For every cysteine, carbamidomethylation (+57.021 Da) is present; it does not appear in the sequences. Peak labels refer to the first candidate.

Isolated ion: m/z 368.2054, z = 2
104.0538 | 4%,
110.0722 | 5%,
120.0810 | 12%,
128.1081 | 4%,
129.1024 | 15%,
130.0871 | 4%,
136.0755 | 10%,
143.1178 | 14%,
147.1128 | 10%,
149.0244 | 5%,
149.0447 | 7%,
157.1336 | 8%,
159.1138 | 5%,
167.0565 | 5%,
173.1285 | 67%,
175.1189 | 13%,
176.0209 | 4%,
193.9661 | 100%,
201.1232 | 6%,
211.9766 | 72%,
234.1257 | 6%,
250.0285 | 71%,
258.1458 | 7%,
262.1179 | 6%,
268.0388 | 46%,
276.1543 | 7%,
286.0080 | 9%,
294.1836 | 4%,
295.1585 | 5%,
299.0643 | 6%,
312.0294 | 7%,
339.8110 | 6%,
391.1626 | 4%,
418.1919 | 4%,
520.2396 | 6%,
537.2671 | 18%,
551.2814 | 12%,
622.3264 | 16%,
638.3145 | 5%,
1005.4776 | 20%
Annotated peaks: y6 (622.3264) | y1-H2O (129.1024) | imm. F (120.0810) | y5 (551.2814) | y1 (147.1128) | a2 (157.1336) | y1-NH3 (130.0871) | y2 (294.1836)
Shortlist: {"LAAEGFK": "90%"}
Formula: C34H54N8O10 | Bonds covered: 4 of 6 | Neutral mass: 734.396 Da | Order not fixed by the main ion series: A3-G5

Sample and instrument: The digesting enzyme was trypsin. Spectra were acquired on Orbitrap Fusion. Note that fragments of known charge are reported as if singly charged.